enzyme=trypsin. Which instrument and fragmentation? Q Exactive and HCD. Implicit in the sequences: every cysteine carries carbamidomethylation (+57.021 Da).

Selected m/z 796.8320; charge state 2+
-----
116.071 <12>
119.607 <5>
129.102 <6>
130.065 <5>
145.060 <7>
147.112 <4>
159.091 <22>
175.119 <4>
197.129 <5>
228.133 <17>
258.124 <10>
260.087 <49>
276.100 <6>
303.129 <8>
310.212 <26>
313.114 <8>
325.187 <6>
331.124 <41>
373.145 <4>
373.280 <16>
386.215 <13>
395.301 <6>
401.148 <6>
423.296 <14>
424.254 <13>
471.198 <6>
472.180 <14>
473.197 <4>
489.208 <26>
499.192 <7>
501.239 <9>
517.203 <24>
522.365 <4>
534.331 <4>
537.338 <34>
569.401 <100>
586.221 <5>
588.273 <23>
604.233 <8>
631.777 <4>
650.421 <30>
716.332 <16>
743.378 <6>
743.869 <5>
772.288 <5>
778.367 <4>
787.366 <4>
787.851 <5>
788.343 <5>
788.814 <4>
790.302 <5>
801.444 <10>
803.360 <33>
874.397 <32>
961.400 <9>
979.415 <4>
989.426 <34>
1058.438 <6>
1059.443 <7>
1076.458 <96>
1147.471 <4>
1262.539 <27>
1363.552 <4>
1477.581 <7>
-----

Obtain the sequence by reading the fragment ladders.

The precursor has m/z 796.8320 and charge 2+, which gives a neutral mass of 1591.649 Da.

y series, reading in from the C-terminus, initial value water plus a proton (19.018):
y1 116.071: +97.053 = P
y3 386.215: +270.144 = a gap that may be N + R (this step gives no order)
y4 501.239: +115.024 = D
y5 588.273: +87.034 = S
y6 716.332: +128.059 = Q
y7 803.360: +87.028 = S
y8 874.397: +71.037 = A
y9 989.426: +115.029 = D
y10 1076.458: +87.032 = S
y11 1262.539: +186.081 = W
Taking the last y ion from MH+ leaves 330.12 = a gap, left open

The b ladder begins at 1.007 (a proton) and is read from the N-terminus:
b2 145.060: +144.053 = a gap that may be G + S (this step gives no order)
b3 260.087: +115.027 = D
b4 331.124: +71.037 = A
b5 517.203: +186.079 = W
b6 604.233: +87.030 = S
b? 790.302: +186.069 = a gap that may be W, or A + D, or E + G (this step gives no order)
b? 1363.552: +573.250 = a gap, left open
b? 1477.581: +114.029 = N
Spacing between the final b ion and MH+ minus water: 97.07 = P

From b 1363.552, y 386.215 and the neutral mass: 156.10 = R

Together the steps give [144.053]DAWSDASQSDRNP, with each open stretch written as its mass.

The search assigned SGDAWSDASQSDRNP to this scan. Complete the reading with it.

Gap 144.053 -> SG (144.053)
Calculated mass 1591.650 Da; observed 1591.649 Da.

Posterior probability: 99%
Peak labels:
1076.458 → y10+
260.087 → b3+
331.124 → b4+
989.426 → y9+
803.360 → y7+
874.397 → y8+
1262.539 → y11+
489.208 → a5+
517.203 → b5+
588.273 → y5+
159.091 → imm(W)
716.332 → y6+
386.215 → y3+
116.071 → y1+
258.124 → AW internal
501.239 → y4+
303.129 → a4+
313.114 → b4-H2O+
604.233 → b6+
1059.443 → y10-NH3+
145.060 → b2+
1477.581 → b14+
499.192 → b5-H2O+
1058.438 → y10-H2O+
772.288 → b8-H2O+
790.302 → b8+
586.221 → b6-H2O+
1363.552 → b13+
631.777 → y11++